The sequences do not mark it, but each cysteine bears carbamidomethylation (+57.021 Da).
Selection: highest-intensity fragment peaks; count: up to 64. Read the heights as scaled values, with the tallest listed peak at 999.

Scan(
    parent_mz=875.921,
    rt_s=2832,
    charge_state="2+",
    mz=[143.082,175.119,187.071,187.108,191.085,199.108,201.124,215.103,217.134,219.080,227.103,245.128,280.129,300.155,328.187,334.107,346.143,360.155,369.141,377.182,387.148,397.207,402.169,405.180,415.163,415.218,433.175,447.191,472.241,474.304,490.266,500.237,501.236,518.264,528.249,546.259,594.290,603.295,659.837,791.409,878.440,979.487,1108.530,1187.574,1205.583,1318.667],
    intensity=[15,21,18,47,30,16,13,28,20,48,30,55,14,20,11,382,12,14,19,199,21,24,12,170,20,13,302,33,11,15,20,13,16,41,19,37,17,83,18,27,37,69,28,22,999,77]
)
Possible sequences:
1. SMDVIPETSGMETVVR (99%)
Modified residues: none
Molecular formula: C72H123N19O27S2
Calculated mass: 1749.8277 Da
Backbone bonds with an ion: 10 of 15
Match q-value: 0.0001
Protein's organism: Synechocystis sp.
Neutral mass: 1749.827 Da
Stretches of unproven order: S1-M2, G10-E12, T13-V15
Fragment ions:
* 175.119 = y1
* 474.304 = y4
* 791.409 = y7
* 878.440 = y8
* 979.487 = y9
* 1108.530 = y10
* 1205.583 = y11
* 603.295 = y11²⁺
* 1318.667 = y12
* 659.837 = y12²⁺
* 219.080 = b2
* 334.107 = b3
* 433.175 = b4
* 546.259 = b5
* 1187.574 = y11-H2O
* 594.290 = y11-H2O²⁺
* 415.163 = b4-H2O
* 528.249 = b5-H2O
* 191.085 = a2
* 405.180 = a4
* 518.264 = a5
* 187.108 = int DV-CO
* 199.108 = int PE-CO
* 201.124 = int TV
* 215.103 = int DV
* 227.103 = int PE
* 328.187 = int DVI
* 346.143 = int MDV

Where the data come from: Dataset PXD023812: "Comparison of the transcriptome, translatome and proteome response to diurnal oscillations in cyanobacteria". Sample organism: Synechocystis sp. PCC 6803 substr. GT-I. Digestion was done with trypsin. MS2 spectra: HCD, acquired on Q Exactive HF.